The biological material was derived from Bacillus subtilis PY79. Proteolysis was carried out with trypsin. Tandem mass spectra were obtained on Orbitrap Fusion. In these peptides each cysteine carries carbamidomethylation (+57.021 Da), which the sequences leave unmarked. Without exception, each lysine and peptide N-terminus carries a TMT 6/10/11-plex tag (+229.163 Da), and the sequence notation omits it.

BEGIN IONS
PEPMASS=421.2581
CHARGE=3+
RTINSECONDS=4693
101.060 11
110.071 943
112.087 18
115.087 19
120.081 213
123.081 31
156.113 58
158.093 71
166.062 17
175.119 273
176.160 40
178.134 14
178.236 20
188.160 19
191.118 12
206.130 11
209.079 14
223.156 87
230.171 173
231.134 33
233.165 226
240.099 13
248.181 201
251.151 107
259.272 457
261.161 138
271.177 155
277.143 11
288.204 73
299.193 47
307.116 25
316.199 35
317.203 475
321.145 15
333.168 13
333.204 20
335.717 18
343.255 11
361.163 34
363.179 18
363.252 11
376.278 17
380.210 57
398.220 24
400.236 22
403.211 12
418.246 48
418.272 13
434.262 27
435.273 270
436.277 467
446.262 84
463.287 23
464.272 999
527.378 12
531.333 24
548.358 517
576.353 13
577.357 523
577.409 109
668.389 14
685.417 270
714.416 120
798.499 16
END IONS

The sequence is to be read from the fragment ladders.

At charge 3+, a precursor m/z of 421.2581 gives a neutral mass of 1260.752 Da.

Stepping through the y ions from the C-terminus, beginning from water plus a proton (19.018):
y1 175.119: +156.101 = R
y2 288.204: +113.085 = L/I
y3 435.273: +147.069 = F
y4 548.358: +113.085 = L/I
y5 685.417: +137.059 = H
y6 798.499: +113.082 = L/I
Step from the last y ion to MH+: 463.26 = a gap that could be A + Y, or F + S, or H + P, after taking off the terminal +229.16

The b ions, taken from the N-terminus, build up from a proton (1.007):
b1 317.203: +316.196 = S with the terminal +229.16
b2 464.272: +147.069 = F
b3 577.357: +113.085 = L/I
b4 714.416: +137.059 = H

For the matched peptide, SFIHLFLR, the calculated mass is 1260.755 Da. The mass differences alone cannot distinguish L from I.

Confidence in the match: 0.99
Peak assignments:
  175.119 y_1 +R
  288.204 y_2 +L
  435.273 y_3 +F
  548.358 y_4 +L
  685.417 y_5 +H
  798.499 y_6 +I
  317.203 b_1 +S
  464.272 b_2 +F
  577.357 b_3 +I
  714.416 b_4 +H
  158.093 y_1-NH3
  271.177 y_2-NH3
  418.246 y_3-NH3
  531.333 y_4-NH3
  668.389 y_5-NH3
  446.262 b_2-H2O
  436.277 a_2
  223.156 int(IH-CO)
  233.165 int(FI-CO)
  251.151 int(IH)
  261.161 int(FI)
  398.220 int(FIH)
  110.071 immonium H
  112.087 immonium R-NH3
  120.081 immonium F
  230.171 cleaved tag